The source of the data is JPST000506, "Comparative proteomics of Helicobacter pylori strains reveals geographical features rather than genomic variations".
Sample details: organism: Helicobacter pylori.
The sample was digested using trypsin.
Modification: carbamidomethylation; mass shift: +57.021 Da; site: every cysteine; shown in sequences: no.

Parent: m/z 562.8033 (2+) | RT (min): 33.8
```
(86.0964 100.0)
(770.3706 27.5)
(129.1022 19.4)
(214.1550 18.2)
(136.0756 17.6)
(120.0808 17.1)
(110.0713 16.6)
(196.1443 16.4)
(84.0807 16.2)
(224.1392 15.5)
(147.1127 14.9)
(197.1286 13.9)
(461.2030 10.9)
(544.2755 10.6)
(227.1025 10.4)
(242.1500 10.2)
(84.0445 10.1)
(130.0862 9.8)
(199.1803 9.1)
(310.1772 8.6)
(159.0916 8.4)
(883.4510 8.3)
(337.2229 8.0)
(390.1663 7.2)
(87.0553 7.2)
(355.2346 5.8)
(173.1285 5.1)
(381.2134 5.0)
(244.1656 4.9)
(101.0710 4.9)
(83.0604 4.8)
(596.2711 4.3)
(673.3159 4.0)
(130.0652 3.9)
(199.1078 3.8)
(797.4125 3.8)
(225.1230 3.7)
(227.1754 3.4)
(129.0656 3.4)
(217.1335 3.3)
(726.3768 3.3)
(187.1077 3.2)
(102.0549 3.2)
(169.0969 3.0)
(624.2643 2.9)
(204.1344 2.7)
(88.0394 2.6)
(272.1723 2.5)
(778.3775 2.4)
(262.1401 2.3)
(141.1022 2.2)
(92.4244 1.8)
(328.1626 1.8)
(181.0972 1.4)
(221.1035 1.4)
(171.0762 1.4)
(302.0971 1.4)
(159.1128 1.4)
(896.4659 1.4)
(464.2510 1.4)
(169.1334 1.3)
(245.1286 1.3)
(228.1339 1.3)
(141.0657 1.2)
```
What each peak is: Imm-E-H2O at 84.0445, Imm-K-NH3 at 84.0807, Imm-L/I at 86.0964, a1 at 101.0710, Imm-E at 102.0549, y1-H2O at 129.1022, y1-NH3 at 130.0862, Imm-Y at 136.0756, y1 at 147.1127, PE-CO internal at 199.1078, LL-CO internal at 199.1803, a2 at 214.1550, b2-H2O at 224.1392, b2-NH3 at 225.1230, PE internal at 227.1025, LL internal at 227.1754, b2 at 242.1500, y2 at 310.1772, b3-H2O at 337.2229, b3 at 355.2346, y3 at 381.2134, PEY internal at 390.1663, PEYA internal at 461.2030, y4 at 544.2755, PEYAY internal at 624.2643, y5 at 673.3159, b6-H2O at 726.3768, y6 at 770.3706, b7-H2O at 797.4125, y7 at 883.4510
Putative peptide: QLLPEYAYK
Probability correct: 0.99
Chemical formula: C54H81N11O15 | Calculated monoisotopic mass: 1123.5914 Da | Mass error: +0.6 ppm | Intensity explained: 72% | Cleavages seen: 7 of 8 | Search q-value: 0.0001